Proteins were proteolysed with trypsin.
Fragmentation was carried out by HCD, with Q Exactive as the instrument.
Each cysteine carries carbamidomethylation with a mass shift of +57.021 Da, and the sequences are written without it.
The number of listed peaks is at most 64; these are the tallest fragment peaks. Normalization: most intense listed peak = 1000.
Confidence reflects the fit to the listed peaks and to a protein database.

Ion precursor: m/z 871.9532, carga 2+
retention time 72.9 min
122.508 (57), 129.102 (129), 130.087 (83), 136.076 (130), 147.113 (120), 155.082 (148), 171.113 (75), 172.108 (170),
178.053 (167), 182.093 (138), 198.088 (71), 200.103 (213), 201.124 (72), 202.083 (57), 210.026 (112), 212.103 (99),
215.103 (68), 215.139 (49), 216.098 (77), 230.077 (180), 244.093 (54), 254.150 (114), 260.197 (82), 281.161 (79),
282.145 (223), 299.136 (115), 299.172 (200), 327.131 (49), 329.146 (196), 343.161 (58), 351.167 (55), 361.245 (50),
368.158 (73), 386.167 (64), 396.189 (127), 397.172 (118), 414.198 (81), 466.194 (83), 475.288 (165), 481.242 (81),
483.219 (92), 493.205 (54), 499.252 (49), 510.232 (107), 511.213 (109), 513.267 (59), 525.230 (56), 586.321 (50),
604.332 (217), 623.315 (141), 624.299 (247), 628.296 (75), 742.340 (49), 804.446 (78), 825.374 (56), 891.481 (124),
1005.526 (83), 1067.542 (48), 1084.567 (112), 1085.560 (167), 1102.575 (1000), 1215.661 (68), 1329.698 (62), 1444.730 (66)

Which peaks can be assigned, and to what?
y1 147.113
y2 260.197
y3 361.245
y4 475.288
y5 604.332
y7 804.446
y8 891.481
y9 1005.526
y10 1102.575
y11 1215.661
y12 1329.698
y13 1444.730
b2 200.103
b3 299.172
b4 414.198
y1-H2O 129.102
y1-NH3 130.087
y5-H2O 586.321
y10-H2O 1084.567
b2-H2O 182.093
b3-H2O 281.161
b3-NH3 282.145
b4-H2O 396.189
b4-NH3 397.172
b5-H2O 510.232
b5-NH3 511.213
b6-H2O 623.315
b6-NH3 624.299
a2 172.108
int AV 171.113
int NT-H2O 198.088
int SI 201.124
int NS 202.083
int PN 212.103
int VD 215.103
int TL 215.139
int NT 216.098
int DN 230.077
int EN 244.093
int PNS 299.136
int VDN 329.146
int DNL 343.161
int PNSS 386.167
int PNSSI 499.252
int PNSSIE 628.296

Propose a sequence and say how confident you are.
QAVDNLPNSSIENTLK
Reliability: 99%

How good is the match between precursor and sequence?
The computed m/z is 871.9496; the error is therefore +4.1 ppm.

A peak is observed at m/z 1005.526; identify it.
m/z 1005.526 is labelled y9, which refers to the last 9 residues (NSSIENTLK), charge 1+.

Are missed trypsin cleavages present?
There are none.

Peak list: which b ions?
b2, b3 and b4.